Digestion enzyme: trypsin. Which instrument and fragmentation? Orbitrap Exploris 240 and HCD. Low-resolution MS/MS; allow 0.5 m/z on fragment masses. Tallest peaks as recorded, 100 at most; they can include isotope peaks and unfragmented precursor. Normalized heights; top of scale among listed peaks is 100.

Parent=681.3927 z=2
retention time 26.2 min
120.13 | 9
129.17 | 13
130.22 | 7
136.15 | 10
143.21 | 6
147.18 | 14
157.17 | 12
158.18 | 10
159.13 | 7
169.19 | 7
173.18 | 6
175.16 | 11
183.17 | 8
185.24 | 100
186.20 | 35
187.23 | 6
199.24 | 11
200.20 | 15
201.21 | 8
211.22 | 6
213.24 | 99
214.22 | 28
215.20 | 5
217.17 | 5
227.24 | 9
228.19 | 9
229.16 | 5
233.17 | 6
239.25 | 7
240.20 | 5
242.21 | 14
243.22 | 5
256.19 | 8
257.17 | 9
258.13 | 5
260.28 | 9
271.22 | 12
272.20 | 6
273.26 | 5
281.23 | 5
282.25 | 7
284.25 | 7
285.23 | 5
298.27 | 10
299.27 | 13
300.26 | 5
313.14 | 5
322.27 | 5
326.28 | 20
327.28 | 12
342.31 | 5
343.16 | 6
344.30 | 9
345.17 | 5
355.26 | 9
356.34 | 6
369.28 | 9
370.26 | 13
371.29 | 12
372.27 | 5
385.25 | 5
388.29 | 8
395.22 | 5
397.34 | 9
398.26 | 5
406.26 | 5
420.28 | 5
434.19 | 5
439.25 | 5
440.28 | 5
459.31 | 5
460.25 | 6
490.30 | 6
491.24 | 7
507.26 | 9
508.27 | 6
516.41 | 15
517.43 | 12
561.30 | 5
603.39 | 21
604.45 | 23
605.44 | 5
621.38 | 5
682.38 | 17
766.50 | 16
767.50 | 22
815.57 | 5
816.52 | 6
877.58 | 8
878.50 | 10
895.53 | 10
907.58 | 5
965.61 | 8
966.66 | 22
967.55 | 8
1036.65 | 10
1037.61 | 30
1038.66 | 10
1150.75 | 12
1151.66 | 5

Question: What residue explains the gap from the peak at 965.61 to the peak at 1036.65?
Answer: The difference is 71.04, which corresponds to alanine (A), residue mass 71.04.

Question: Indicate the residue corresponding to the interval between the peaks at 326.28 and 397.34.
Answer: Observed 71.06, residue mass 71.04, matched to alanine (A).

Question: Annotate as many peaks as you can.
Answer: 147.18 -> y1; 260.28 -> y2; 388.29 -> y3; 459.31 -> y4; 516.41 -> y5; 603.39 -> y6; 766.50 -> y7; 965.61 -> y9; 1036.65 -> y10; 213.24 -> b2; 326.28 -> b3; 397.34 -> b4; 129.17 -> y1-H2O; 242.21 -> y2-H2O; 370.26 -> y3-H2O; 185.24 -> a2; 298.27 -> a3; 369.28 -> a4; 136.15 -> Imm-Y

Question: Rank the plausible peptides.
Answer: VLIAAQYSGAQIK, probability 99%

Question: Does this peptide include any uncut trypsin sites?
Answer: No missed cleavages.

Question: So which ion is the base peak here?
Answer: m/z 185.24 is identified as a2, representing the first 2 residues (VL), charge 1+, minus CO.

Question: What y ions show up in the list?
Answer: y1, y2, y3, y4, y5, y6, y7, y9 and y10.

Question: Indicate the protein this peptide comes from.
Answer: Elongation factor 1-gamma (551211, A0A7M7IHB7), residues 18 to 30.